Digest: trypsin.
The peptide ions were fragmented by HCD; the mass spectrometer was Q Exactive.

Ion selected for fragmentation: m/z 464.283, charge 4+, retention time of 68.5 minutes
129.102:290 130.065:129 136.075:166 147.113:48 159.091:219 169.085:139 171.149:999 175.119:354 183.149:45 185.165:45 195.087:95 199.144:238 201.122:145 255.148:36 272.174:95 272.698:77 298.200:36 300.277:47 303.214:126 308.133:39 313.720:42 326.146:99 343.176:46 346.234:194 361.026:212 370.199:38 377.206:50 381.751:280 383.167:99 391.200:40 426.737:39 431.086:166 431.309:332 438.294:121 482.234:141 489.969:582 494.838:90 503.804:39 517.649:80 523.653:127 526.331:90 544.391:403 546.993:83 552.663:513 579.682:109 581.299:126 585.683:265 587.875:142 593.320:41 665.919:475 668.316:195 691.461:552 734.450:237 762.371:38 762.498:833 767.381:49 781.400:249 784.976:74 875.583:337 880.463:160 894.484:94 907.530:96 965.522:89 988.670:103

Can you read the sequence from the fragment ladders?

With a charge of 4+, the precursor at m/z 464.283 amounts to 1853.103 Da as a neutral molecule.

Reading the y ions from the C-terminus, with water plus a proton (19.018) as the start:
y1 175.119: +156.101 = R
y2 303.214: +128.095 = K
y3 431.309: +128.095 = K
y4 544.391: +113.082 = L/I
y5 691.461: +147.070 = F
y6 762.498: +71.037 = A
y7 875.583: +113.085 = L/I
y8 988.670: +113.087 = L/I
Mass difference, last y ion to MH+: 865.44 = an unresolved gap

b series, reading in from the N-terminus, initial value a proton (1.007):
b2 199.144: +198.137 = possibly V + V
b? 581.299: +382.155 = an unresolved gap

b 581.299 plus y 988.670 differs from the neutral mass plus two protons by 285.15 = possibly E + R, or V + W (order not shown)

What the steps support is [gap 198.137][gap 382.155][gap 285.15]LLAFLKKR; they leave the rest open. Mass does not tell L from I, so L stands for either.

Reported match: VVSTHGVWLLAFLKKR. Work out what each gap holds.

VV accounts for the 198.137 gap (calc. 198.137).
STHG accounts for the 382.155 gap (calc. 382.160).
VW accounts for the 285.15 gap (calc. 285.148).
Peptide mass: 1853.104 Da (calculated).

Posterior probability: 0.99
Fragment annotation:
| m/z | ion |
|---|---|
| 159.091 | immonium W |
| 171.149 | a2 |
| 175.119 | y1 |
| 195.087 | internal HG |
| 199.144 | b2 |
| 272.698 | y4++ |
| 303.214 | y2 |
| 308.133 | internal STH-H2O |
| 326.146 | internal STH |
| 343.176 | internal GVW |
| 346.234 | y5++ |
| 381.751 | y6++ |
| 383.167 | internal STHG |
| 431.309 | y3 |
| 438.294 | y7++ |
| 489.969 | y12+++ |
| 494.838 | y8++ |
| 523.653 | y13+++ |
| 544.391 | y4 |
| 552.663 | y14+++ |
| 581.299 | b6 |
| 585.683 | y15+++ |
| 587.875 | y9++ |
| 665.919 | y11++ |
| 691.461 | y5 |
| 734.450 | y12++ |
| 762.498 | y6 |
| 784.976 | y13++ |
| 875.583 | y7 |
| 988.670 | y8 |